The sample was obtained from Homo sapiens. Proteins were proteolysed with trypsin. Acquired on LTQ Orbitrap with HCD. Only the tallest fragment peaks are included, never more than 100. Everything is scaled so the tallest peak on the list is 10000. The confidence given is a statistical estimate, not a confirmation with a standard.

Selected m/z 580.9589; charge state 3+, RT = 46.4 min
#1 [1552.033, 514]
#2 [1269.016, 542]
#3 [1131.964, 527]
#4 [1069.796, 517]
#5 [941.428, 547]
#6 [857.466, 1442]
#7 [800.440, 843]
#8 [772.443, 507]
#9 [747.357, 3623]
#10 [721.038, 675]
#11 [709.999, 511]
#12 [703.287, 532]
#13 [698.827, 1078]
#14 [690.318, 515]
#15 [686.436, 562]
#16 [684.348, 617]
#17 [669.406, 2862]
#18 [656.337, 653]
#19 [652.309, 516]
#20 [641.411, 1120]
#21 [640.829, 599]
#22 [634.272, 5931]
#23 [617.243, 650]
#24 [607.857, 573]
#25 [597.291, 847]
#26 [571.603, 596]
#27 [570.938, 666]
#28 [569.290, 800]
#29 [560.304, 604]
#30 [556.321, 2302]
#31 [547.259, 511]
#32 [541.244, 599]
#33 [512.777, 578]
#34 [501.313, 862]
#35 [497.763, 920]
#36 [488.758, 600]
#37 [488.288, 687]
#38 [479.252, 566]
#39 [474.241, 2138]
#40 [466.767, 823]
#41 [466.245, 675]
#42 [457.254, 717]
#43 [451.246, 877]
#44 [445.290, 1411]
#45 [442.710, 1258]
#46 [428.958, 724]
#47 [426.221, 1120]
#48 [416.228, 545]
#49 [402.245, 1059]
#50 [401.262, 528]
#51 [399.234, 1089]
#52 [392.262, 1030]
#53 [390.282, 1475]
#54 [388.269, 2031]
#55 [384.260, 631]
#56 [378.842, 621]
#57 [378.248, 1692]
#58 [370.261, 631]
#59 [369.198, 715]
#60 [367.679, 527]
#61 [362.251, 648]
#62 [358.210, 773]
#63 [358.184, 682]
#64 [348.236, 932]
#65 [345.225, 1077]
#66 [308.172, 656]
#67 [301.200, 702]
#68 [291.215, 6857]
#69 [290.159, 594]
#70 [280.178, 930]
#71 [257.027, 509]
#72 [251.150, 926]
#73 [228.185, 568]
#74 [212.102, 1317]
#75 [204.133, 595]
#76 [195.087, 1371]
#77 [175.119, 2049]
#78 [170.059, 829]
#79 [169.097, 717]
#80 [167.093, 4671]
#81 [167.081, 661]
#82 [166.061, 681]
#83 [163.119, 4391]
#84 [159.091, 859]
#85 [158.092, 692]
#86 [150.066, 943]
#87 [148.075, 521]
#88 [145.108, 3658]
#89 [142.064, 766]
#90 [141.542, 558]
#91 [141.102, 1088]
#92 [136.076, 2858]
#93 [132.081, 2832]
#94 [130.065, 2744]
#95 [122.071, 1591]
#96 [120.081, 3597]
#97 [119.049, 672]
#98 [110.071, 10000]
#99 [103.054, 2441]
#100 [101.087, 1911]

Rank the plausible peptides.
1. [iTRAQ4plex]-VTPNLMGHLC[Carbamidomethyl]GNQR	99%

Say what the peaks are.
110.071 is imm H; 145.108 is cleaved tag; 158.092 is y1-NH3; 175.119 is y1; 308.172 is int(GHL); 345.225 is b2; 442.710 is y7^2; 474.241 is y4; 488.758 is b8-H2O^2; 497.763 is b8^2; 556.321 is b4; 617.243 is y5-NH3; 634.272 is y5; 641.411 is a5; 669.406 is b5; 690.318 is y12-NH3^2; 698.827 is y12^2; 747.357 is y6; 800.440 is b6; 857.466 is b7; 941.428 is y8

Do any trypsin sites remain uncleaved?
It has none.

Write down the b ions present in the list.
b2, b4, b5, b6, b7 and b8.

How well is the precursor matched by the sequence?
From the calculated m/z, 580.9633, an error of -7.6 ppm follows.

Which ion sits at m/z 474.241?
m/z 474.241 is identified as y4, representing the last 4 residues (GNQR), charge 1+.